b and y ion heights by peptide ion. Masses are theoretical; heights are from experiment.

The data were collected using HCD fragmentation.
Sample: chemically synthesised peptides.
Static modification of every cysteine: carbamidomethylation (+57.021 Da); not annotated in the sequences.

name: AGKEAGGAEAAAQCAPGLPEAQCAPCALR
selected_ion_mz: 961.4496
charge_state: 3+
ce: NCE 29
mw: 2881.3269
mz_values: [129.066, 175.119, 257.161, 288.203, 308.665, 359.240, 386.203, 421.704, 457.241, 488.229, 492.741, 514.262, 519.271, 523.747, 556.770, 571.283, 616.324, 636.786, 636.795, 642.321, 672.304, 687.361, 693.337, 749.341, 770.374, 771.363, 805.883, 805.893, 842.400, 847.391, 913.437, 954.449, 975.450, 984.474, 985.456, 1046.487, 1098.494, 1112.533, 1175.530, 1182.539, 1272.564, 1272.582, 1343.601, 1385.666, 1442.688, 1497.675, 1539.741, 1610.759, 1610.778]
intensity_values: [2, 7, 2, 3, 2, 2, 3, 4, 10, 2, 4, 4, 2, 1, 4, 5, 39, 69, 69, 7, 4, 15, 6, 4, 36, 31, 6, 6, 10, 20, 12, 1, 14, 11, 7, 15, 1, 7, 6, 1, 100, 100, 19, 2, 4, 2, 24, 10, 10]
ion: ["b_2", "y_1", "b_3", "y_2", "y_5++", "y_3", "b_4", "b_10++", "b_5", "y_8++", "b_12++", "b_6", "y_4", "y_9++", "b_13++", "b_7", "y_5", "b_14++", "y_11++", "b_8", "b_15++", "y_6", "y_12++", "b_17++", "y_14++", "b_9", "b_18++", "y_15++", "b_10", "y_7", "b_11", "b_21++", "y_8", "b_12", "y_18++", "y_9", "b_23++", "b_13", "y_10", "b_25++", "b_14", "y_11", "b_15", "y_12", "y_13", "b_17", "y_14", "b_18", "y_15"]

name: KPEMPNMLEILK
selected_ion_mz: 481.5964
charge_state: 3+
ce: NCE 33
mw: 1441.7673
mz_values: [147.113, 187.144, 226.155, 243.623, 260.197, 308.207, 349.171, 355.198, 373.281, 373.728, 414.691, 471.233, 479.276, 486.238, 502.324, 583.291, 615.408, 697.334, 746.448, 828.374, 860.491, 957.544, 1070.501]
intensity_values: [46, 1, 17, 1, 56, 4, 3, 25, 32, 1, 2, 2, 4, 87, 100, 7, 78, 91, 28, 30, 9, 3, 3]
ion: ["y_1", "y_3++", "b_2", "b_4++", "y_2", "y_5++", "b_6++", "b_3", "y_3", "y_6++", "b_7++", "b_8++", "y_8++", "b_4", "y_4", "b_5", "y_5", "b_6", "y_6", "b_7", "y_7", "y_8", "b_9"]

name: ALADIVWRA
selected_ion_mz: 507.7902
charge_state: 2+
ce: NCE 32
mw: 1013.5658
mz_values: [185.128, 246.156, 256.166, 322.698, 371.193, 432.235, 463.266, 484.277, 531.304, 583.345, 644.388, 759.415, 830.452, 943.536]
intensity_values: [45, 4, 6, 1, 12, 20, 1, 2, 40, 1, 35, 48, 100, 2]
ion: ["b_2", "y_2", "b_3", "y_5++", "b_4", "y_3", "b_8++", "b_5", "y_4", "b_6", "y_5", "y_6", "y_7", "y_8"]

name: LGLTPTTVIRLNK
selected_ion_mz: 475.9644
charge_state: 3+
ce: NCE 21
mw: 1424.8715
mz_values: [147.113, 171.113, 261.156, 284.197, 371.750, 374.240, 385.245, 422.274, 472.798, 521.324, 530.341, 571.848, 583.369, 628.390, 640.390, 643.425, 656.901, 742.493, 783.461, 843.541, 944.589, 1041.641]
intensity_values: [1, 14, 1, 8, 1, 1, 8, 1, 2, 89, 1, 63, 1, 40, 1, 2, 100, 1, 1, 2, 1, 3]
ion: ["y_1", "b_2", "y_2", "b_3", "y_6++", "y_3", "b_4", "y_7++", "y_8++", "y_9++", "y_4", "y_10++", "b_11++", "y_11++", "b_12++", "y_5", "y_12++", "y_6", "b_8", "y_7", "y_8", "y_9"]

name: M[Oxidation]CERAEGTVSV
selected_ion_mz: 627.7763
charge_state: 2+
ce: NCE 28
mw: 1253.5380
mz_values: [118.086, 205.118, 397.152, 425.663, 476.187, 525.721, 554.259, 569.237, 664.254, 793.297, 850.318, 951.366, 1050.434, 1137.466]
intensity_values: [13, 100, 7, 9, 56, 12, 6, 17, 7, 15, 9, 54, 76, 8]
ion: ["y_1", "y_2", "b_6++", "b_7++", "b_8++", "b_9++", "y_10++", "b_10++", "b_5", "b_6", "b_7", "b_8", "b_9", "b_10"]

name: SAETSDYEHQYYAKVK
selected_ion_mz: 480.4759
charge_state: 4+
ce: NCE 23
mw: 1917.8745
mz_values: [147.113, 159.076, 288.119, 443.559, 445.313, 481.902, 510.912, 518.782, 544.595, 583.304, 587.609, 608.377, 611.288, 664.835, 722.349, 765.865, 816.389]
intensity_values: [9, 100, 14, 13, 8, 24, 80, 11, 70, 31, 36, 10, 8, 25, 36, 48, 23]
ion: ["y_1", "b_2", "b_3", "y_10+++", "y_4", "y_11+++", "y_12+++", "y_8++", "y_13+++", "y_9++", "y_14+++", "y_5", "y_15+++", "y_10++", "y_11++", "y_12++", "y_13++"]

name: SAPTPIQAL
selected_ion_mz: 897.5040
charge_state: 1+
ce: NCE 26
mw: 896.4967
mz_values: [132.102, 159.076, 203.139, 256.129, 331.198, 357.177, 444.282, 454.230, 541.334, 567.314, 642.382, 695.372, 739.435, 766.409, 810.472]
intensity_values: [1, 1, 1, 1, 10, 5, 1, 2, 100, 12, 3, 16, 88, 18, 2]
ion: ["y_1", "b_2", "y_2", "b_3", "y_3", "b_4", "y_4", "b_5", "y_5", "b_6", "y_6", "b_7", "y_7", "b_8", "y_8"]

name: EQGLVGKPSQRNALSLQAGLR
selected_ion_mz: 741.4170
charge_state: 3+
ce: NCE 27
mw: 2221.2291
mz_values: [175.119, 258.108, 315.130, 428.214, 527.282, 744.436, 755.926, 819.974, 839.965, 848.484, 857.520, 898.018, 954.560, 983.071, 1024.542, 1024.566]
intensity_values: [5, 13, 13, 14, 11, 4, 90, 16, 4, 100, 3, 75, 6, 49, 3, 3]
ion: ["y_1", "b_2", "b_3", "b_4", "b_5", "y_7", "y_14++", "y_15++", "b_16++", "y_16++", "y_8", "y_17++", "y_18++", "y_19++", "b_10", "b_20++"]

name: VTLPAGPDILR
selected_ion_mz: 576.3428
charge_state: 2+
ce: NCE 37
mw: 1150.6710
mz_values: [175.119, 201.123, 288.203, 307.187, 314.207, 335.698, 371.216, 401.287, 419.743, 476.285, 516.314, 539.319, 613.367, 636.372, 670.388, 741.425, 751.398, 838.478, 951.562, 1052.610]
intensity_values: [8, 13, 3, 2, 1, 2, 1, 17, 36, 2, 2, 1, 11, 1, 48, 45, 2, 100, 7, 2]
ion: ["y_1", "b_2", "y_2", "y_5++", "b_3", "y_6++", "y_7++", "y_3", "y_8++", "y_9++", "y_4", "b_6", "y_5", "b_7", "y_6", "y_7", "b_8", "y_8", "y_9", "y_10"]

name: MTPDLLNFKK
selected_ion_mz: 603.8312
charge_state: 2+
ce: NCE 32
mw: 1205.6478
mz_values: [147.113, 233.095, 275.208, 381.747, 422.276, 439.261, 445.175, 487.787, 536.319, 538.311, 649.403, 762.487, 877.514, 974.567, 1075.615]
intensity_values: [9, 24, 4, 1, 4, 5, 1, 100, 9, 8, 11, 18, 16, 47, 3]
ion: ["y_1", "b_2", "y_2", "y_6++", "y_3", "y_7++", "b_4", "y_8++", "y_4", "y_9++", "y_5", "y_6", "y_7", "y_8", "y_9"]

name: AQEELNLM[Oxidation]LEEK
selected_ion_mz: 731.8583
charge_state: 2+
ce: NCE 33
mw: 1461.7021
mz_values: [147.113, 200.103, 276.155, 329.146, 389.704, 405.198, 458.188, 518.282, 571.272, 665.317, 685.315, 778.401, 798.399, 892.444, 1005.529, 1134.571, 1263.614]
intensity_values: [11, 100, 19, 28, 1, 16, 11, 32, 3, 32, 2, 24, 3, 35, 26, 16, 30]
ion: ["y_1", "b_2", "y_2", "b_3", "y_6++", "y_3", "b_4", "y_4", "b_5", "y_5", "b_6", "y_6", "b_7", "y_7", "y_8", "y_9", "y_10"]

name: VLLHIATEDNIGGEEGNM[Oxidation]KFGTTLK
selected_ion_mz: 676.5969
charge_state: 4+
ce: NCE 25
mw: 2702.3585
mz_values: [147.113, 213.160, 260.197, 288.697, 324.216, 326.244, 361.245, 374.739, 439.261, 462.292, 463.303, 471.260, 495.573, 496.774, 519.314, 528.281, 533.268, 553.796, 556.792, 571.282, 576.387, 610.338, 621.313, 638.848, 647.424, 666.382, 685.835, 686.321, 714.345, 742.856, 748.472, 793.381, 794.477, 799.398, 831.076, 856.420, 868.771, 877.514, 913.933, 941.512, 978.454, 992.541, 1106.584, 1112.577, 1121.544, 1219.668]
intensity_values: [1, 3, 1, 1, 1, 1, 1, 1, 1, 1, 2, 1, 1, 3, 1, 1, 2, 13, 3, 1, 3, 5, 5, 1, 4, 1, 3, 2, 15, 100, 2, 1, 1, 6, 1, 1, 1, 2, 1, 1, 1, 4, 16, 1, 1, 1]
ion: ["y_1", "b_2", "y_2", "b_5++", "b_6++", "b_3", "y_3", "b_7++", "b_8++", "y_4", "b_4", "y_8++", "y_14+++", "b_9++", "y_5", "y_9++", "y_15+++", "b_10++", "y_10++", "y_16+++", "b_5", "b_11++", "y_11++", "b_12++", "b_6", "y_6", "y_12++", "y_19+++", "y_13++", "y_14++", "b_7", "y_22+++", "y_7", "y_15++", "y_23+++", "y_16++", "y_24+++", "b_8", "y_17++", "y_8", "y_18++", "b_9", "b_10", "y_10", "b_21++", "b_11"]

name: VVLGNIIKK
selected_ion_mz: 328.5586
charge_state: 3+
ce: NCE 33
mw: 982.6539
mz_values: [147.113, 199.144, 275.208, 308.213, 336.724, 369.250, 388.292, 393.266, 501.376, 615.419, 672.440, 785.524]
intensity_values: [94, 25, 84, 6, 7, 52, 47, 9, 20, 16, 100, 20]
ion: ["y_1", "b_2", "y_2", "y_5++", "y_6++", "b_4", "y_3", "y_7++", "y_4", "y_5", "y_6", "y_7"]